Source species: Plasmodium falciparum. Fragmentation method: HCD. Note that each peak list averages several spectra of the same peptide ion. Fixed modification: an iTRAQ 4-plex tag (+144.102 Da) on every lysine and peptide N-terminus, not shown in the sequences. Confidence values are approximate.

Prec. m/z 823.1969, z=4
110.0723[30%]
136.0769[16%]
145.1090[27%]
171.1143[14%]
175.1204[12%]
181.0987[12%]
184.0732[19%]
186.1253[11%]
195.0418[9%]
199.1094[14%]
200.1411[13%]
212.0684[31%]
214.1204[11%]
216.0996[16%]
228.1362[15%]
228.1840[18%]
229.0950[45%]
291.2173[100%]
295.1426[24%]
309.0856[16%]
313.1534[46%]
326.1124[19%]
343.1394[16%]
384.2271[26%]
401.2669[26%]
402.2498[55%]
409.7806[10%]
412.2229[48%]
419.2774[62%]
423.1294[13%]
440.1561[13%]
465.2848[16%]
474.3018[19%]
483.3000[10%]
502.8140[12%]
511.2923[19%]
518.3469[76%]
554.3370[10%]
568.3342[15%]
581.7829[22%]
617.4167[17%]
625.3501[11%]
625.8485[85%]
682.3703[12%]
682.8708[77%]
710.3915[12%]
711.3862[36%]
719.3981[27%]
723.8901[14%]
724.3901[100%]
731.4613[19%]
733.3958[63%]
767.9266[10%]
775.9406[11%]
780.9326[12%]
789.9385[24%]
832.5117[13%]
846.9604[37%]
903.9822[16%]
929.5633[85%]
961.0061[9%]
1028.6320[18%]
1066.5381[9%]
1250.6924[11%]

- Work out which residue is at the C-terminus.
  Lysine, written K.

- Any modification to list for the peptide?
  No modification to report.

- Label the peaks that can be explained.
  y1 +K (291.22), y2 +Q (419.28), y3 +V (518.35), y4 +V (617.42), y5 +N (731.46), y6 +T (832.51), y7 +P (929.56), y7^2 (465.28), y8 +V (1028.63), b3^2 +KKE (409.78), b4^2 +E (474.30), b5^2 +G (502.81), b6^2 +M (568.33), b7 +D (1250.69), b7^2 (625.85), b8^2 +N (682.87), b9^2 +T (733.40), b10^2 +I (789.94), b11^2 +N (846.96), b12^2 +N (903.98), b13^2 +N (961.01), y2-NH3 (402.25), b3-NH3^2 (401.27), b9-H2O^2 (724.39), b10-H2O^2 (780.93), b15-NH3^2 (1066.54), internal-PT-CO (171.11), internal-PT-H2O (181.10), internal-NV-CO (186.13), internal-PT (199.11), internal-IN-CO (200.14), internal-NV (214.12), internal-NT (216.10), internal-IN (228.14), internal-NN (229.10), internal-PTN-H2O (295.14), internal-PTN (313.15), internal-NNN (343.14), internal-VPTN (412.22), internal-PTNVV (511.29), whole tag (145.11)

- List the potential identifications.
  KKEEGMDNTINNNNNIVPTNVVQK (prob. 99%)

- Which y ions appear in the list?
  y1, y2, y3, y4, y5, y6, y7 and y8.

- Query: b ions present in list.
  b3, b4, b5, b6, b7, b8, b9, b10, b11, b12 and b13.